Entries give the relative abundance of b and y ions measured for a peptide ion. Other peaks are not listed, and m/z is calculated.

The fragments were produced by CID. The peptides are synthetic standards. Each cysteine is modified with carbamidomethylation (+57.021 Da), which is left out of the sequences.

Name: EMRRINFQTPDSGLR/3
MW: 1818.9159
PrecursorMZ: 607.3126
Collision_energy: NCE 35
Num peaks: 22
175.12 2 y(1)
287.15 1 b(4)²⁺
322.67 5 y(6)²⁺
373.20 1 y(7)²⁺
400.71 2 b(6)²⁺
432.26 94 y(4)
474.25 2 b(7)²⁺
538.28 7 b(8)²⁺
547.28 5 y(5)
588.80 3 b(9)²⁺
637.33 2 b(10)²⁺
644.34 22 y(6)
686.38 55 b(5)
694.84 100 b(11)²⁺
702.37 3 y(12)²⁺
738.36 2 b(12)²⁺
745.38 10 y(7)
766.87 13 b(13)²⁺
800.42 6 b(6)
823.41 22 b(14)²⁺
873.44 2 y(8)
1020.51 1 y(9)

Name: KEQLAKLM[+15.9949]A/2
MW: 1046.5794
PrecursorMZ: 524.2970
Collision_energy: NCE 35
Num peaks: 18
237.09 16 y(2)
258.14 12 b(2)
331.70 1 y(6)²⁺
350.17 24 y(3)
386.20 11 b(3)
395.73 5 y(7)²⁺
406.26 12 b(7)²⁺
460.25 11 y(8)²⁺
478.27 39 y(4)
479.77 45 b(8)²⁺
499.29 15 b(4)
549.31 48 y(5)
570.32 31 b(5)
662.39 47 y(6)
698.42 39 b(6)
790.45 47 y(7)
811.50 33 b(7)
919.49 100 y(8)

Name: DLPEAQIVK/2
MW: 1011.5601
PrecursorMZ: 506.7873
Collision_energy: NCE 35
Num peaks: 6
229.12 5 b(2)
392.73 100 y(7)²⁺
487.32 1 y(4)
687.40 1 y(6)
784.46 17 y(7)
866.46 2 b(8)

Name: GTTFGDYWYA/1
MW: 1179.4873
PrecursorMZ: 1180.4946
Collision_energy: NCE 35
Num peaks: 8
579.24 4 b(6)
602.26 4 y(4)
742.30 29 b(7)
774.31 3 y(6)
921.38 10 y(7)
928.38 94 b(8)
1022.43 13 y(8)
1091.45 100 b(9)